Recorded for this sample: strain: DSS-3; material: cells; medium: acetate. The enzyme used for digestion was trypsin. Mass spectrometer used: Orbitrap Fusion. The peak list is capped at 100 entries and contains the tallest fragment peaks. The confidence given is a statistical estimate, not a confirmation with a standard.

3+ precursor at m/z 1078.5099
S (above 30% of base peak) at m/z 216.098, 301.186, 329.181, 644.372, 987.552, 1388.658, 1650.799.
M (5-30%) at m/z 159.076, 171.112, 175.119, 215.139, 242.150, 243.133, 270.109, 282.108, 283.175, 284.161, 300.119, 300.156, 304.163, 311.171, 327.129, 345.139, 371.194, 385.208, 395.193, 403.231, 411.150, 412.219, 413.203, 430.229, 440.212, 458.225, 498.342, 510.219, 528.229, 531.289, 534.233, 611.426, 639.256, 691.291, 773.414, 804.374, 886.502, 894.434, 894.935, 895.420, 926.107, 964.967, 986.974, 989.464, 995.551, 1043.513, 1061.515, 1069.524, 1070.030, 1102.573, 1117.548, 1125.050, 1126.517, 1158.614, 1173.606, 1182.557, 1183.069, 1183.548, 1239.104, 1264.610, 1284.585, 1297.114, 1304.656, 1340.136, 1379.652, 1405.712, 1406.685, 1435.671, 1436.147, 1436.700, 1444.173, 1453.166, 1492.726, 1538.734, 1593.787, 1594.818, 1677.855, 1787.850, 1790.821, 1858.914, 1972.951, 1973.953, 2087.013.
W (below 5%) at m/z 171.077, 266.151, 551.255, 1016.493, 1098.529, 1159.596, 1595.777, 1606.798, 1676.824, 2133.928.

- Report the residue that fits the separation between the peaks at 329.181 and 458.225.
  The residue matching the gap of 129.044 is glutamate (E), residue mass 129.043.

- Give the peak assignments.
    175.119 y1+ +R
  304.163 y2+ +E
  403.231 y3+ +V
  531.289 y5+ +GA
  266.151 y5++
  644.372 y6+ +L
  773.414 y7+ +E
  886.502 y8+ +I
  987.552 y9+ +T
  1102.573 y10+ +D
  1173.606 y11+ +A
  1304.656 y12+ +M
  1405.712 y13+ +T
  1492.726 y14+ +S
  1593.787 y15+ +T
  1650.799 y16+ +G
  1787.850 y17+ +H
  894.434 y17++
  1858.914 y18+ +A
  1972.951 y19+ +N
  986.974 y19++
  1043.513 y20++ +I
  1125.050 y21++ +Y
  1182.557 y22++ +D
  1239.104 y23++ +L
  1340.136 y25++ +SD
  1388.658 y26++ +P
  1453.166 y27++ +E
  159.076 b2+ +SA
  216.098 b3+ +G
  329.181 b4+ +L
  458.225 b5+ +E
  1379.652 y26-H2O++
  1444.173 y27-H2O++
  311.171 b4-H2O+
  440.212 b5-H2O+
  301.186 a4+
  430.229 a5+
  171.112 GL internal
  215.139 TI internal
  242.150 AGL internal
  243.133 LE internal
  282.108 PSD-H2O internal
  300.119 PSD internal
  300.156 GLE internal
  371.194 AGLE internal
  413.203 PSDL internal
  528.229 PSDLD internal
  691.291 PSDLDY internal
  894.935 y17++ isotope
  1183.069 y22++ isotope
  1973.953 y19+ isotope

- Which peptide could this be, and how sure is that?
  SAGLEPSDLDYINAHGTSTMADTIELGAVER
Reliability: near certain

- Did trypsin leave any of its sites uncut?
  No.

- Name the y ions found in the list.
  y1, y2, y3, y5, y6, y7, y8, y9, y10, y11, y12, y13, y14, y15, y16, y17, y18, y19, y20, y21, y22, y23, y25, y26 and y27.

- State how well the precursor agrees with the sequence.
  Calculation gives m/z 1078.5137, hence an error of -3.6 ppm.